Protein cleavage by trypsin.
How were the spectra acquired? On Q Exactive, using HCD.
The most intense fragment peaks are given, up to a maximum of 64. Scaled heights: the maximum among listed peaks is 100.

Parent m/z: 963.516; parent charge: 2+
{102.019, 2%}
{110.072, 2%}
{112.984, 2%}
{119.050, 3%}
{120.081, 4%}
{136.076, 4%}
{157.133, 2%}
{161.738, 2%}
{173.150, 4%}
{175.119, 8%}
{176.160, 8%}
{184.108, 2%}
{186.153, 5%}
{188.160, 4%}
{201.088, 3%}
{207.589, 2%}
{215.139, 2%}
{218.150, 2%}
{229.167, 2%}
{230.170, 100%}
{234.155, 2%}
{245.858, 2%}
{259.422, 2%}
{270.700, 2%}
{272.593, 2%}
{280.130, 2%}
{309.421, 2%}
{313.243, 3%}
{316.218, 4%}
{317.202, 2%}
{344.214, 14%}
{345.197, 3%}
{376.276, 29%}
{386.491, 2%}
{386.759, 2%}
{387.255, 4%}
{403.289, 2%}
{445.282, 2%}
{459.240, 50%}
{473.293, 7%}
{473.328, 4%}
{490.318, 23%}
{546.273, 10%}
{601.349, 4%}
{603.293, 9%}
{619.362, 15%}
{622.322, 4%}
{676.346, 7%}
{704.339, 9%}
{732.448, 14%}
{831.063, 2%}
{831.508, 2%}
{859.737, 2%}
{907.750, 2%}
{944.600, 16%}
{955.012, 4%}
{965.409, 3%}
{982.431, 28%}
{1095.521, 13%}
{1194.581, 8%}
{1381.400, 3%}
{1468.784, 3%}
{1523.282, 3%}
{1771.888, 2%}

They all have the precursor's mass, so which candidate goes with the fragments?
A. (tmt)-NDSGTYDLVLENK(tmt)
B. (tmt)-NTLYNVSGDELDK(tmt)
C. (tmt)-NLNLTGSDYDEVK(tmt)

Candidate A: (tmt)-NDSGTYDLVLENK(tmt). b and y ions matched to peaks: 14 for A, 2 for B and 2 for C.

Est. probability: 99%
Fragment annotation: imm Y (136.08) | intact tag (230.17) | a1 (316.22) | b1 (344.21) | y1 (376.28) | b2 (459.24) | y2-NH3 (473.29) | y2 (490.32) | b3 (546.27) | y3-H2O (601.35) | b4 (603.29) | y3 (619.36) | a5 (676.35) | b5 (704.34) | y4 (732.45) | y5 (831.51) | y6 (944.60) | p-NH3^2 (955.01) | b7-NH3 (965.41) | b7 (982.43) | b8 (1095.52) | b9 (1194.58)